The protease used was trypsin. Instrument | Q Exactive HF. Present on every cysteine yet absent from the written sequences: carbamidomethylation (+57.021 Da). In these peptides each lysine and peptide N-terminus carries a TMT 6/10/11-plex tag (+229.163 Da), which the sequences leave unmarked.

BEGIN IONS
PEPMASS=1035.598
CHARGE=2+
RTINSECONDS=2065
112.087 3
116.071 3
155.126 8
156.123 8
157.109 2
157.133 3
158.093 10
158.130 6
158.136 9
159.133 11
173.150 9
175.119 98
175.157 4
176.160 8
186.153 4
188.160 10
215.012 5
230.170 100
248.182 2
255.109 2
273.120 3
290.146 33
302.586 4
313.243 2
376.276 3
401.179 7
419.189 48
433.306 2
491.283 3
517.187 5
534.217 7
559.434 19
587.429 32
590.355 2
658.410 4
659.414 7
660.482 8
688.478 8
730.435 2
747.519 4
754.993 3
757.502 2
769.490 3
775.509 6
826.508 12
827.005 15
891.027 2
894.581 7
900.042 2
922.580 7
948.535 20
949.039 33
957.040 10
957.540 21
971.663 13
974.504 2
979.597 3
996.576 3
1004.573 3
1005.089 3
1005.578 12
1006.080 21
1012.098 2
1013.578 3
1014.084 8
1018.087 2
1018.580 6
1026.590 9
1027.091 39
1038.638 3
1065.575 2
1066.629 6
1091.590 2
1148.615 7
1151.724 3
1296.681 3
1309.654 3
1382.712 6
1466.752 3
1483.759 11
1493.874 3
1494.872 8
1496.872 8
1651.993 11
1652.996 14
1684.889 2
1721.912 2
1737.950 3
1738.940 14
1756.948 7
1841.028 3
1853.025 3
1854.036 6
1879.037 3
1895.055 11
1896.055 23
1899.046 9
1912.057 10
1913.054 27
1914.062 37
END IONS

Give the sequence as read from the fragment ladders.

Precursor (2+) at m/z 1035.598: neutral mass 2069.181 Da.

The y series goes from the C-terminus, and its starting value is water plus a proton (19.018):
y1 175.119: +156.101 = R
y2 290.146: +115.027 = D
y3 419.189: +129.043 = E
y4 534.217: +115.028 = D
y(n) 1091.590: +557.373 = a stretch of undetermined residues
y(n) 1148.615: +57.025 = G
y(n) 1382.712: +234.097 = a gap (could be A + Y, or F + S, or H + P, in either order)
y(n) 1483.759: +101.047 = T
What is left from the last y ion to MH+: 586.43 = K(+229.16) with the terminal +229.16

From the N-terminus, the b series, with one proton (1.007) as its origin:
b1 587.429: +586.422 = K(+229.16) with the terminal +229.16
b2 688.478: +101.049 = T
b3 775.509: +87.031 = S
b4 922.580: +147.071 = F
b5 979.597: +57.017 = G
b6 1066.629: +87.032 = S
b(n) 1651.993: +585.364 = a stretch of undetermined residues
b(n) 1896.055: +244.062 = a gap (could be D + E, in either order)
From the final b ion to the full peptide (MH+, water subtracted): 156.12 = R

Across the two ladders, b 1066.629 to the complement of y 534.217: 470.35 = a gap (could be K(+229.16) + L/I, in either order)

These singly charged ions give only part of the sequence: KTSFGS[470.35 Da]DEDR.

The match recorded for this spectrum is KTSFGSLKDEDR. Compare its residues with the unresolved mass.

- LK[TMT6plex]: calculated 470.342, observed 470.35
The peptide's calculated mass is 2069.173 Da.

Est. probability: 99%
Peak identities:
imm(R-NH3)	112.087
y1-H2O	157.109
y1-NH3	158.093
y1	175.119
whole tag	230.170
y2-NH3	273.120
y2	290.146
y3-H2O	401.179
y3	419.189
y4-NH3	517.187
y4	534.217
a1	559.434
b1	587.429
b7++	590.355
a2	660.482
b2	688.478
a3	747.519
b3-H2O	757.502
b3	775.509
b9++	826.508
b9++ 13C	827.005
b10++	891.027
a4	894.581
b4	922.580
b11++	948.535
b11++ 13C	949.039
b5	979.597
prec-H2O++	1026.590
prec-NH3++	1027.091
a6	1038.638
b6	1066.629
y7	1091.590
y8	1148.615
y10	1382.712
y11	1483.759
b9	1651.993
b9 13C	1652.996
b11-NH3	1879.037
b11	1896.055